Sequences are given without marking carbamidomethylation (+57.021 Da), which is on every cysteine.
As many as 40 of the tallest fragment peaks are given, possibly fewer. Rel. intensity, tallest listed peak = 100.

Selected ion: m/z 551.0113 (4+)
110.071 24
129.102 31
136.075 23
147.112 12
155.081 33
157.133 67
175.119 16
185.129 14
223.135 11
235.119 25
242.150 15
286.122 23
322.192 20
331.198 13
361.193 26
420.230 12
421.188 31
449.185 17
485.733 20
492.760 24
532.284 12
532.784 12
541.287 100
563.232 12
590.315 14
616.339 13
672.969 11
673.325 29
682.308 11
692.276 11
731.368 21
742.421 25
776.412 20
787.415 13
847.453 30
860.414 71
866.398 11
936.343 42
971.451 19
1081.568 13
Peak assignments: 147.112 = y1 | 331.198 = y5++ | 776.412 = y6 | 847.453 = y7 | 492.760 = y8++ | 1081.568 = y9 | 541.287 = y9++ | 361.193 = y9+++ | 866.398 = y14++ | 672.969 = y17+++ | 185.129 = b2 | 129.102 = y1-H2O | 322.192 = y5-H2O++ | 532.284 = y9-H2O++ | 157.133 = a2 | 155.081 = int(PG) | 235.119 = int(PH) | 286.122 = int(PGM) | 449.185 = int(PGMY) | 563.232 = int(PGMYN) | 692.276 = int(PGMYNE) | 110.071 = imm(H) | 136.075 = imm(Y) | 532.784 = y9-H2O++ M+1
Proposed sequence: AIPGMYNEEDPHADEKKEK
P(correct): 0.90
Molecular formula: C94H145N25O34S
Explained intensity: 62%
Bonds covered: 8 of 18
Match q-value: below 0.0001
Protein match: Alpha-1,4 glucan phosphorylase (TGME49_310670, S8EYF4)
Protein's organism: Toxoplasma gondii
Precursor neutral mass: 2200.016 Da
Residues whose order the peaks leave open: A1-I2, P3-M5, Y6-D10, E15-E18

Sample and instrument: Sample organism: Toxoplasma gondii ME49. Recorded for this sample: strain: ME49; extract: in-gel tryptic digest. Cleaved with trypsin. Note that the instrument was Orbitrap Eclipse.